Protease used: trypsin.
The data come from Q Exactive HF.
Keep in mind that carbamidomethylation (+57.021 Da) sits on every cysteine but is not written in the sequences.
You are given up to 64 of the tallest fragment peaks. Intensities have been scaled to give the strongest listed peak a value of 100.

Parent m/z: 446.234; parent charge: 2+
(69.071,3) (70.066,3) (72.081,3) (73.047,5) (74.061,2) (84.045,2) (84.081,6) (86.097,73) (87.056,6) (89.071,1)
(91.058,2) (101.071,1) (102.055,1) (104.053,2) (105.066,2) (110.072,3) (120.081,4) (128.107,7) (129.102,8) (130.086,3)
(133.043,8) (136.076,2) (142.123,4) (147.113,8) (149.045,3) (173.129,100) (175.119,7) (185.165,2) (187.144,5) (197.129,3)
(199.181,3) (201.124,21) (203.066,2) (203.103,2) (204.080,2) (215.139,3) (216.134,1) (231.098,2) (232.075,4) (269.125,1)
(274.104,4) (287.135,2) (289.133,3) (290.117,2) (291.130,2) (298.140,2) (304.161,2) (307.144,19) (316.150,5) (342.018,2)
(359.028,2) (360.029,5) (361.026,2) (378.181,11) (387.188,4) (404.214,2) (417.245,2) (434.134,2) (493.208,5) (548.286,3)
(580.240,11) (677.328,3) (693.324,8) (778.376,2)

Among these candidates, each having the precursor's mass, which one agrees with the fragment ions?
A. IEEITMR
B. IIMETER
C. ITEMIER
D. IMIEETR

Option C: ITEMIER.

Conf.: high
Identified fragments: imm T = 74.061, imm E-18 = 84.045, imm L/I = 86.097, imm E = 102.055, imm M = 104.053, y1 = 175.119, a2 = 187.144, b2-18 = 197.129, b2 = 215.139, y2-17 = 287.135, y2 = 304.161, y3 = 417.245, y4 = 548.286, y5 = 677.328, y6 = 778.376
Looks chimeric with: SILSDACK/2 at m/z 447.22, with y1 = 147.113, b2 = 201.124, y2 = 307.144, y3 = 378.181, y4 = 493.208, y5 = 580.240, y6 = 693.324